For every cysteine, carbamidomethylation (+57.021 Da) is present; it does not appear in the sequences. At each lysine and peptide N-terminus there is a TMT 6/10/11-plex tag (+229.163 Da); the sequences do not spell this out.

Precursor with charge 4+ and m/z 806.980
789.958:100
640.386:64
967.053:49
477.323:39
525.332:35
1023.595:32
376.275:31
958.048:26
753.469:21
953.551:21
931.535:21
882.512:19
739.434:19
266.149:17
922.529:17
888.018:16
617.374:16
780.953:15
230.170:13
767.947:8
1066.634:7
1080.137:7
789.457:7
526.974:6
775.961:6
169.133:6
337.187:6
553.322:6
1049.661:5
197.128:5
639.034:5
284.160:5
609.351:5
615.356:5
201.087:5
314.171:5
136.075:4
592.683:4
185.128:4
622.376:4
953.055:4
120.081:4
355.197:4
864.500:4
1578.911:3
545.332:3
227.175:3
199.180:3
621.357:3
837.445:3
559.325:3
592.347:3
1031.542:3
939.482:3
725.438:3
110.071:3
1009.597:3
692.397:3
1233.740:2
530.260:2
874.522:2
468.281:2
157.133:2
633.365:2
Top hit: AMIFKPSPFTPVSALLLAEIYTK
Posterior probability: 99%
Other candidates: n/a
Modifications: only the fixed ones
Elemental formula: C146[13C]12H253N28[15N]3O37S
Share of listed intensity explained: 88%
Cleavages seen: 17 of 22
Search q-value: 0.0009
From protein: 4-trimethylaminobutyraldehyde dehydrogenase (Aldh9a1, Q9JLJ2)
Protein's organism: Mus musculus
Precursor neutral mass: 3223.891 Da
Fragment assignments: 376.275: y1, 477.323: y2, 640.386: y3, 753.469: y4, 882.512: y5, 953.551: y6, 1066.634: y7, 874.522: y14^2+, 545.332: b3, 692.397: b4, 1049.661: b5, 525.332: b5^2+, 1233.740: b7, 617.374: b7^2+, 739.434: b9^2+, 1578.911: b10, 789.958: b10^2+, 888.018: b12^2+, 931.535: b13^2+, 967.053: b14^2+, 1023.595: b15^2+, 1080.137: b16^2+, 622.376: y3-H2O, 864.500: y5-H2O, 780.953: b10-H2O^2+, 922.529: b13-H2O^2+, 958.048: b14-H2O^2+, 157.133: AL-CO internal, 169.133: PV-CO internal, 185.128: AL internal, 197.128: PV internal, 199.180: LL-CO internal, 201.087: AE internal, 227.175: LL internal, 266.149: PVS-H2O internal, 284.160: PVS internal, 314.171: LAE internal, 355.197: PVSA internal, 468.281: PVSAL internal, 530.260: PSPFT internal, 120.081: Imm-F, 136.075: Imm-Y, 230.170: cleaved tag

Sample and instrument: Biological source: Mus musculus. Sample conditions: strain: C57BL/6N; sex: male and female mixed in TMT set. The enzyme used for digestion was trypsin. The measurements used Orbitrap Exploris 240 as the mass spectrometer and HCD for fragmentation.